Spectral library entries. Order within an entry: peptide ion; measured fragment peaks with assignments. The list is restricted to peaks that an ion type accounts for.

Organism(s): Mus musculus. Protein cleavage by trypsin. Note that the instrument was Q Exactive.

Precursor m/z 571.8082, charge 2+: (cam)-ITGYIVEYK
130.086	61	y1-NH3
136.076	180	Imm-Y
143.118	999	a1
147.113	71	y1
185.165	32	internal-IV-CO
193.097	32	internal-GY-CO
201.123	62	internal-VE-CO
213.160	26	internal-IV
221.092	25	internal-GY
229.118	34	internal-VE
244.165	121	a2
254.150	34	b2-H2O
272.160	70	b2
310.176	259	y2
311.172	93	b3-H2O
322.140	136	internal-TGY
329.181	30	b3
334.176	142	internal-GYI
421.208	252	y3-H2O
433.246	33	internal-GYIV
435.224	98	internal-TGYI
439.219	158	y3
492.245	25	b4
538.288	226	y4
651.372	106	y5
814.436	77	y6
871.455	445	y7
972.503	304	y8
Certainty: 85%